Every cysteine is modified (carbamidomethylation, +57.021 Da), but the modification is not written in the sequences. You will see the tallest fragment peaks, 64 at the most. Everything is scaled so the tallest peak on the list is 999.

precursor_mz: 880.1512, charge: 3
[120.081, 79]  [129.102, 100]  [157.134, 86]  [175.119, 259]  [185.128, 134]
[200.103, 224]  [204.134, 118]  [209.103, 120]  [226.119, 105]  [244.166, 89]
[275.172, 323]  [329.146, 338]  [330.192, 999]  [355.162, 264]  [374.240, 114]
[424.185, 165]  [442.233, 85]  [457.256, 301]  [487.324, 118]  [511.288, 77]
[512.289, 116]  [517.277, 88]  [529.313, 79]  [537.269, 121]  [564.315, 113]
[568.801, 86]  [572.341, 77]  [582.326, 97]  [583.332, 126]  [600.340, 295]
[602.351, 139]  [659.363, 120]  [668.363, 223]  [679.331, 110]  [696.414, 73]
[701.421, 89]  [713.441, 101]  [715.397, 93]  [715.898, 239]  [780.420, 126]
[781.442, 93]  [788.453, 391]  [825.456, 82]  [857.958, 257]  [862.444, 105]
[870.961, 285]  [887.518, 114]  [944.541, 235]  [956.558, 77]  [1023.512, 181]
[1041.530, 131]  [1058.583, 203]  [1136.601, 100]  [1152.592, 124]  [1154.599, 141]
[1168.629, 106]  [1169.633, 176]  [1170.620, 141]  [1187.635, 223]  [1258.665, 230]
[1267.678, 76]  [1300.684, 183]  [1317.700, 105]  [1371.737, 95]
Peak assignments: 204.13 -> y2, 275.17 -> y3, 374.24 -> y4, 487.32 -> y5, 244.17 -> y5^2, 602.35 -> y6, 701.42 -> y7, 788.45 -> y8, 887.52 -> y9, 944.54 -> y10, 1058.58 -> y11, 1187.64 -> y12, 1258.67 -> y13, 1371.74 -> y14, 185.13 -> b2, 600.34 -> b7, 825.46 -> b9, 1041.53 -> b11, 1154.60 -> b12, 1267.68 -> b13, 129.10 -> y1-H2O, 582.33 -> b7-H2O, 1023.51 -> b11-H2O, 1136.60 -> b12-H2O, 157.13 -> a2, 572.34 -> a7, 355.16 -> PQE internal, 668.36 -> PQESIL internal
Candidate peptides: {"LAASTGVPQESILLAENGVSVDLVAGK": "very high"}
Formula: C115H196N30O40
Calculated mass: 2637.4225 Da
Precursor error: +3.5 ppm
Intensity explained: 43%
Neutral mass: 2637.432 Da

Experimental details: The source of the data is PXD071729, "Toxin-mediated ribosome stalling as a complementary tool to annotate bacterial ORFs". Organism: Mycobacterium tuberculosis H37Rv. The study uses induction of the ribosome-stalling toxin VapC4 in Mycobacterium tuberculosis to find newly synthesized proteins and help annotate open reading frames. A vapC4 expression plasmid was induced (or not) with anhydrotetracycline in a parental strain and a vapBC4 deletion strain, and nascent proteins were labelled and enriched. Proteins were subjected to digestion with trypsin. The spectra were recorded on Orbitrap Eclipse.